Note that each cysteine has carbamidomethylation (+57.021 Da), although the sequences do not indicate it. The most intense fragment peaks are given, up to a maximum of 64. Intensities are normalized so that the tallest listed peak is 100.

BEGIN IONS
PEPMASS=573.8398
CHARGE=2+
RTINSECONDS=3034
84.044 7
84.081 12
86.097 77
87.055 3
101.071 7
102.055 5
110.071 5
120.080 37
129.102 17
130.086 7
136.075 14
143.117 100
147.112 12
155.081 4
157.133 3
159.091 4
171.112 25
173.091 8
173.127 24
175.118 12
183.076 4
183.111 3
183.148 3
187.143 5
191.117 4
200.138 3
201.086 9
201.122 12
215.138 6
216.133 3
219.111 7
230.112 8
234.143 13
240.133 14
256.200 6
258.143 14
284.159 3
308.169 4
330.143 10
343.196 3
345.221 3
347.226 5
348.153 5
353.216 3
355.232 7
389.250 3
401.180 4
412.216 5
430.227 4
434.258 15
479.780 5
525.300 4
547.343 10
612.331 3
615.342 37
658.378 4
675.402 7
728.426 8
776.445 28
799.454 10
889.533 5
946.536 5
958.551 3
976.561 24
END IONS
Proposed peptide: GISLTQLSLSK (prob. 0.99)
Modifications: none
Precursor mass error: -0.5 ppm
From protein: Gelsolin-like domain-containing protein (PTTT1_LOCUS46914, A0A8J9TCT6)
Location: 41-51
Precursor neutral mass: 1145.665 Da
Stretches of unproven order: G1-I2
Ion assignments:
147.112,y1 +K
234.143,y2 +S
347.226,y3 +L
434.258,y4 +S
547.343,y5 +L
675.402,y6 +Q
776.445,y7 +T
889.533,y8 +L
976.561,y9 +S
171.112,b2 +GI
258.143,b3 +S
129.102,y1-H2O
130.086,y1-NH3
216.133,y2-H2O
658.378,y6-NH3
958.551,y9-H2O
479.780,y9-H2O++
240.133,b3-H2O
353.216,b4-H2O
143.117,a2
173.127,internal-IS-CO
183.111,internal-IS-H2O
187.143,internal-LT-CO
201.122,internal-IS
215.138,internal-LT
230.112,internal-TQ
343.196,internal-LTQ
430.227,internal-SLTQ
84.044,Imm-Q-NH3
84.081,Imm-K-NH3
86.097,Imm-L/I
101.071,Imm-Q
Apparently also in the isolation window: EAFALPETIR (2+), giving y1 175.118, b2 201.086, b3 348.153, y3 389.250, y5 615.342, y6 728.426, y8 946.536

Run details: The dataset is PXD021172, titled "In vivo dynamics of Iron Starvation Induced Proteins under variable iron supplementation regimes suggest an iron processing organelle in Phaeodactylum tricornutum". The biological material was derived from Phaeodactylum tricornutum. The sample: material: cells. Digestion: trypsin. Instrument used: Q Exactive Plus.